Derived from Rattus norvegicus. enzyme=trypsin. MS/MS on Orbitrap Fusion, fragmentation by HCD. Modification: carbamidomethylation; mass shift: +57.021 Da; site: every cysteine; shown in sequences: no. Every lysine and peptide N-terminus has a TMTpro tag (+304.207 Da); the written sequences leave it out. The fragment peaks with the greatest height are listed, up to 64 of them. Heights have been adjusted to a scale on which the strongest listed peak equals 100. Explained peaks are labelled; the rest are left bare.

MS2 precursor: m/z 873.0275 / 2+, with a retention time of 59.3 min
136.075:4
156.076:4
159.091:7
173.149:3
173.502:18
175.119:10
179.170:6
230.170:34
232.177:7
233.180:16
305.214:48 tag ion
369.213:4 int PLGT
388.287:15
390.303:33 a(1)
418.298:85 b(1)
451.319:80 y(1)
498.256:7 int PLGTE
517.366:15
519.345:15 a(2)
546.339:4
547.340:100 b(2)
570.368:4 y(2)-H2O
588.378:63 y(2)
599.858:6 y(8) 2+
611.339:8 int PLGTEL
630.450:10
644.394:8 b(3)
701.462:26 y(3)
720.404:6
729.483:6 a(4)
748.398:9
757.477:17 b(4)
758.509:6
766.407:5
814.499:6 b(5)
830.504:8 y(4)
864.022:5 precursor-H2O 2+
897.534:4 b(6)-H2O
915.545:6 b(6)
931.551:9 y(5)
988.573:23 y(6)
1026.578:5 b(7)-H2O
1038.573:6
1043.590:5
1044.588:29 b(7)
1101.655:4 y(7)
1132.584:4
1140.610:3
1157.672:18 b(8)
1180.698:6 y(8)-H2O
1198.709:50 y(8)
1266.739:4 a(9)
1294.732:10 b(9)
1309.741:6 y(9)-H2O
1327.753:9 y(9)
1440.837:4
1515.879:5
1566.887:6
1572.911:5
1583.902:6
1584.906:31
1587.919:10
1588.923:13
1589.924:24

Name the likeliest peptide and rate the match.
LEPLGTELHK (99%)

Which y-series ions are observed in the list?
y1, y2, y3, y4, y5, y6, y7, y8 and y9.

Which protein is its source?
Apolipoprotein A-I (Apoa1, P04639), residues 142 to 151.

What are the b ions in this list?
b1, b2, b3, b4, b5, b6, b7, b8 and b9.

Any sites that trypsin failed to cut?
None were missed.